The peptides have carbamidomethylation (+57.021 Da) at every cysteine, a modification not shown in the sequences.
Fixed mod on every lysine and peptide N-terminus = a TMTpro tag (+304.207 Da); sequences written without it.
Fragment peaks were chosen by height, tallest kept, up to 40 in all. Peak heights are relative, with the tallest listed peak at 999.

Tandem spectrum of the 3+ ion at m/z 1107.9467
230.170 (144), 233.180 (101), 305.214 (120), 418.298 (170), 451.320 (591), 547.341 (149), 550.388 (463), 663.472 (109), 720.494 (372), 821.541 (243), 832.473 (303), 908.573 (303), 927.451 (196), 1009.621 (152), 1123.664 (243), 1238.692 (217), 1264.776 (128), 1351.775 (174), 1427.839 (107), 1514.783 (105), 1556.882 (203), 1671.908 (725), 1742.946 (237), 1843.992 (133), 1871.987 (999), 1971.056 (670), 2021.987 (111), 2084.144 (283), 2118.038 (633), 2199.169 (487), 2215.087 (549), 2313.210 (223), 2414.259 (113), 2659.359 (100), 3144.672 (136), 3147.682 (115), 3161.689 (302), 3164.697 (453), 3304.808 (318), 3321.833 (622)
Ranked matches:
#1 LEGIDKYEDAEVLDNTSTGIVK (99%)
Elemental formula: C128[13C]21H244N28[15N]6O49 | Theoretical neutral mass: 3320.8173 Da | Precursor mass error: +0.3 ppm | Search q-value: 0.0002 | Protein match: WD repeat-containing protein 44 (Wdr44, Q9R037) | Residues: 860-881 | Taxon: Rattus norvegicus | Stretches of unproven order: G3-D5
Ions assigned:
mz,ion
305.214,whole tag
418.298,b(1)
451.320,y(1)
547.341,b(2)
550.388,y(2)
663.472,y(3)
720.494,y(4)
821.541,y(5)
832.473,b(5)
908.573,y(6)
1009.621,y(7)
1123.664,y(8)
1238.692,y(9)
1264.776,b(6)
1351.775,y(10)
1427.839,b(7)
1556.882,b(8)
1671.908,b(9)
1742.946,b(10)
1843.992,a(11)
1871.987,b(11)
1971.056,b(12)
2084.144,b(13)
2199.169,b(14)
2313.210,b(15)
2414.259,b(16)
2659.359,b(19)
3321.833,prec

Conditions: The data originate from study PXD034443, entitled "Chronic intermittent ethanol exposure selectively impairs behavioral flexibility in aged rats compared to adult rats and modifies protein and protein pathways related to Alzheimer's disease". Species of origin: Rattus norvegicus. Digestion protease: trypsin. MS used: Q Exactive HF.